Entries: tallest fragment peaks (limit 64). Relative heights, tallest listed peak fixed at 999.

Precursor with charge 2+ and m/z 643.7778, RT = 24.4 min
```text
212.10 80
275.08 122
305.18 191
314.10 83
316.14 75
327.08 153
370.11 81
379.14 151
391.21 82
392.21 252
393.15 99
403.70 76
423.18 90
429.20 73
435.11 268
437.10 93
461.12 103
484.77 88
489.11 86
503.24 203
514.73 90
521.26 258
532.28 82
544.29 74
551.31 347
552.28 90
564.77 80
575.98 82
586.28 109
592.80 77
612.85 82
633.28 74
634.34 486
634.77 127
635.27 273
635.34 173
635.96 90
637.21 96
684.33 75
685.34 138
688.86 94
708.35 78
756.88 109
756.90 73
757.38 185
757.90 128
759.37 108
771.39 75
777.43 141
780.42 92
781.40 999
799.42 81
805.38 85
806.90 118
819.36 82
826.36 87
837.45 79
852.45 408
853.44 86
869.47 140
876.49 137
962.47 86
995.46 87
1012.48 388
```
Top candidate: C[Carbamidomethyl]NC[Carbamidomethyl]AFLESSAK
Estimated probability: 99%
Mods: carbamidomethylation on C1 and carbamidomethylation on C3
Mass error: -1.6 ppm
Matched intensity: 44%
Cleavages seen: 7 of 10
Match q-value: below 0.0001
Source protein: Ras-related protein Rap-1A (RAP1A, P62834)
Protein's organism: Homo sapiens
Measured neutral mass: 1285.541 Da
Stretches of unproven order: C1-N2, S9-K11
Fragment ions:
```text
212.10 80 = unknown
275.08 122 = b2
305.18 191 = y3
314.10 83 = unknown
316.14 75 = unknown
327.08 153 = unknown
370.11 81 = unknown
379.14 151 = unknown
391.21 82 = y7(2+)
392.21 252 = y4
393.15 99 = unknown
403.70 76 = unknown
423.18 90 = unknown
429.20 73 = unknown
435.11 268 = b3
437.10 93 = unknown
461.12 103 = unknown
484.77 88 = unknown
489.11 86 = unknown
503.24 203 = y5-H2O
514.73 90 = unknown
521.26 258 = y5
532.28 82 = unknown
544.29 74 = unknown
551.31 347 = unknown
552.28 90 = unknown
564.77 80 = unknown
575.98 82 = unknown
586.28 109 = unknown
592.80 77 = unknown
612.85 82 = unknown
633.28 74 = unknown
634.34 486 = y6
634.77 127 = precursor-H2O(2+)
635.27 273 = precursor-NH3(2+)
635.34 173 = unknown
635.96 90 = unknown
637.21 96 = unknown
684.33 75 = unknown
685.34 138 = unknown
688.86 94 = unknown
708.35 78 = unknown
756.88 109 = unknown
756.90 73 = unknown
757.38 185 = unknown
757.90 128 = unknown
759.37 108 = unknown
771.39 75 = unknown
777.43 141 = unknown
780.42 92 = unknown
781.40 999 = y7
799.42 81 = unknown
805.38 85 = unknown
806.90 118 = unknown
819.36 82 = unknown
826.36 87 = unknown
837.45 79 = unknown
852.45 408 = y8
853.44 86 = unknown
869.47 140 = unknown
876.49 137 = unknown
962.47 86 = unknown
995.46 87 = unknown
1012.48 388 = y9
```

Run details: Material from Homo sapiens was analysed. Experimental condition: material: esophagogastric junction tissue. Protease used: trypsin. For these measurements the instrument was autoflex.